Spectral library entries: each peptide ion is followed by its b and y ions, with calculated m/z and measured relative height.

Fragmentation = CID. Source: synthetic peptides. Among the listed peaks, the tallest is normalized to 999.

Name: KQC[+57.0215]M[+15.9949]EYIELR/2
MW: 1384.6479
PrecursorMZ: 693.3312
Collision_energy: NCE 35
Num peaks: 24
257.161 59 b2
288.203 999 y2
347.138 1 b5^2+
347.200 1 y5^2+
411.721 5 y6^2+
417.191 434 b3
417.246 434 y3
428.670 11 b6^2+
485.212 47 b7^2+
485.239 47 y7^2+
530.330 326 y4
564.227 19 b4
565.254 84 y8^2+
606.275 4 b9^2+
629.284 821 y9^2+
693.393 1 y5
822.436 253 y6
856.333 60 b6
969.417 357 b7
969.471 357 y7
1098.459 722 b8
1129.502 743 y8
1211.543 121 b9
1257.560 306 y9

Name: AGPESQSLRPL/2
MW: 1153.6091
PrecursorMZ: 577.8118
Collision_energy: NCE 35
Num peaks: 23
226.119 12 b3
229.155 394 y2
355.161 81 b4
357.219 19 y6^2+
385.256 352 y3
442.193 65 b5
463.738 173 b9^2+
465.256 17 y8^2+
498.340 129 y4
512.265 61 b10^2+
513.783 999 y9^2+
542.293 98 y10^2+
570.252 85 b6
585.372 235 y5
657.284 47 b7
713.430 172 y6
770.368 129 b8
800.462 278 y7
926.469 886 b9
929.505 25 y8
1023.522 1 b10
1026.558 8 y9
1083.579 1 y10

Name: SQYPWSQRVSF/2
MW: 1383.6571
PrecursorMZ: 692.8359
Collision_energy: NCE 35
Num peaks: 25
216.098 200 b2
253.118 81 y2
352.187 37 y3
362.193 19 y6^2+
379.161 352 b3
455.233 25 y7^2+
476.214 19 b4
503.759 154 y8^2+
508.288 158 y4
517.246 51 b8^2+
566.780 157 b9^2+
585.291 741 y9^2+
610.296 654 b10^2+
636.346 140 y5
649.320 122 y10^2+
662.293 215 b5
723.378 145 y6
749.325 55 b6
877.384 49 b7
909.458 56 y7
1006.510 999 y8
1033.485 55 b8
1132.553 166 b9
1169.574 250 y9
1219.585 18 b10

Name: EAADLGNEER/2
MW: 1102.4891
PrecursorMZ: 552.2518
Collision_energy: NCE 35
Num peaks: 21
175.119 24 y1
201.087 22 b2
272.124 15 b3
304.162 107 y2
359.180 12 y6^2+
387.151 27 b4
416.693 49 y7^2+
433.204 106 y3
452.212 85 y8^2+
487.731 9 y9^2+
500.235 115 b5
547.247 46 y4
557.257 1 b6
604.269 999 y5
671.299 5 b7
717.353 256 y6
800.342 15 b8
832.380 116 y7
903.417 80 y8
929.385 9 b9
974.454 1 y9

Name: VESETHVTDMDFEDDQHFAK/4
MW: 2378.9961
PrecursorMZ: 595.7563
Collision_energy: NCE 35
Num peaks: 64
168.097 1 y4^3+
183.113 33 y3^2+
218.150 15 y2
229.118 308 b2
249.126 12 y6^3+
251.642 3 y4^2+
287.468 4 y7^3+
316.150 35 b3
330.482 6 y8^3+
342.153 40 b6^2+
365.218 50 y3
373.185 56 y6^2+
379.505 5 y9^3+
391.688 23 b7^2+
430.698 54 y7^2+
442.211 15 b8^2+
445.193 18 b4
461.528 15 y11^3+
495.220 26 y8^2+
499.725 23 b9^2+
502.277 32 y4
533.552 25 y13^3+
546.241 28 b5
565.245 30 b10^2+
566.575 64 y14^3+
568.754 183 y9^2+
612.262 59 y15^3+
622.759 46 b11^2+
626.267 45 y10^2+
630.336 14 y5
645.944 155 y16^3+
672.602 23 b17^3+
683.299 103 b6
688.958 113 y17^3+
691.788 119 y11^2+
696.293 16 b12^2+
717.969 39 y18^3+
745.304 42 b19^3+
745.363 42 y6
749.301 492 y12^2+
760.983 999 y19^3+
782.368 15 b7
799.825 314 y13^2+
818.328 17 b14^2+
849.359 161 y14^2+
860.390 66 y7
875.841 14 b15^2+
883.416 17 b8
917.889 29 y15^2+
939.870 3 b16^2+
968.413 61 y16^2+
989.432 33 y8
998.443 14 b9
1008.400 3 b17^2+
1032.934 17 y17^2+
1076.450 1 y18^2+
1081.934 2 b18^2+
1117.453 1 b19^2+
1129.483 3 b10
1136.501 8 y9
1244.510 5 b11
1251.528 3 y10
1382.568 1 y11
1598.643 1 y13

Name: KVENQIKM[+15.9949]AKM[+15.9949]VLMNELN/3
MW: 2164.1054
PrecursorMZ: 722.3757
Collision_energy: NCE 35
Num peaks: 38
228.171 36 b2
236.132 4 b4^2+
246.145 27 y2
300.161 27 b5^2+
357.213 127 b3
375.187 26 y3
471.256 29 b4
489.230 39 y4
494.268 25 b8^2+
529.787 38 b9^2+
554.280 78 y9^2+
599.315 275 b5
620.271 176 y5
663.317 305 y11^2+
667.352 130 b11^2+
712.399 623 b6
716.886 23 b12^2+
733.355 36 y6
773.428 413 b13^2+
832.423 64 y7
838.948 260 b14^2+
840.494 139 b7
847.936 116 y14^2+
895.970 206 b15^2+
960.491 999 b16^2+
969.478 255 y16^2+
979.459 17 y8
987.529 109 b8
1017.033 758 b17^2+
1019.013 375 y17^2+
1058.566 4 b9
1107.554 14 y9
1178.591 20 y10
1186.661 16 b10
1325.626 7 y11
1432.765 6 b12
1566.805 5 y13
1694.864 7 y14

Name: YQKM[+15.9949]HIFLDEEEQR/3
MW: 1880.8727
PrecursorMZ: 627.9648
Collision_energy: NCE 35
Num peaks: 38
175.119 4 y1
216.614 16 y3^2+
281.135 5 y4^2+
284.133 13 b4^2+
292.129 351 b2
303.178 327 y2
352.663 112 b5^2+
403.170 32 y6^2+
409.205 404 b6^2+
420.224 11 b3
432.220 146 y3
459.712 48 y7^2+
482.739 265 b7^2+
533.246 117 y8^2+
539.281 550 b8^2+
561.263 260 y4
589.788 58 y9^2+
596.795 442 b9^2+
658.318 64 y10^2+
661.316 124 b10^2+
690.305 516 y5
704.318 266 b5
725.837 94 b11^2+
731.835 132 y11^2+
790.359 361 b12^2+
795.883 971 y12^2+
805.332 999 y6
817.403 148 b6
854.388 116 b13^2+
918.416 733 y7
964.471 37 b7
1065.485 769 y8
1077.555 15 b8
1178.569 49 y9
1192.582 19 b9
1315.628 25 y10
1321.625 7 b10
1462.663 2 y11

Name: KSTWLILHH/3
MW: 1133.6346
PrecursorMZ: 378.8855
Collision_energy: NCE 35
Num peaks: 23
147.071 5 y2^2+
156.077 236 y1
159.095 19 b3^2+
203.614 93 y3^2+
216.134 11 b2
252.134 57 b4^2+
260.156 379 y4^2+
293.136 95 y2
308.676 41 b5^2+
316.698 122 y5^2+
365.218 141 b6^2+
406.220 999 y3
409.737 35 y6^2+
421.760 7 b7^2+
460.261 28 y7^2+
490.290 112 b8^2+
503.261 398 b4
519.304 752 y4
616.345 542 b5
632.388 41 y5
729.429 59 b6
818.467 2 y6
842.513 12 b7

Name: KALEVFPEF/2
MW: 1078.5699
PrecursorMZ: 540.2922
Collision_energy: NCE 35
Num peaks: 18
166.086 134 y1
200.139 12 b2
271.171 3 b5^2+
295.129 67 y2
313.223 46 b3
344.705 3 b6^2+
392.182 999 y3
393.231 181 b7^2+
442.266 81 b4
457.753 94 b8^2+
541.334 3 b5
638.318 47 y5
688.403 937 b6
767.361 35 y6
785.456 52 b7
880.445 10 y7
914.498 557 b8
951.482 3 y8